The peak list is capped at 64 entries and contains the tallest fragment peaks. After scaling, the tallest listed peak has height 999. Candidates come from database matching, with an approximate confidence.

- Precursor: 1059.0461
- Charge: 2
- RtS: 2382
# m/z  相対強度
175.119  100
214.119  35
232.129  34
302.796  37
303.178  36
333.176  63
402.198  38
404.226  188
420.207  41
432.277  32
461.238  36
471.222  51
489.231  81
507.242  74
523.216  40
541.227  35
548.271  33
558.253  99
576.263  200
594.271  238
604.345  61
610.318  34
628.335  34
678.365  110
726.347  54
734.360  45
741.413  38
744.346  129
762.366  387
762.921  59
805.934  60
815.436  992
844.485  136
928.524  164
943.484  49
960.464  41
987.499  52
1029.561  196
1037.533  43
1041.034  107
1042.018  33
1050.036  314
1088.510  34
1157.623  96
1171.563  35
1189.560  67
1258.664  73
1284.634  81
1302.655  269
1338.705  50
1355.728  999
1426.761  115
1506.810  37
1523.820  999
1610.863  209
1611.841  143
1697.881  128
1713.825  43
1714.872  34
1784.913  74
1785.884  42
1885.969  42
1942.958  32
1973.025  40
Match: no confident match
Observed mass: 2116.078 Da

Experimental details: Species of origin: Mus musculus. The sample: strain: NRAS-mutated mouse melanoma cells; material: cultured melanoma cells; medium: HAM F-12 with 10% fetal bovine serum; extract: anti-ARAF immunoprecipitation, on-bead tryptic digest. Proteins were digested with trypsin. Mass spectrometer Q Exactive HF-X, fragmentation HCD.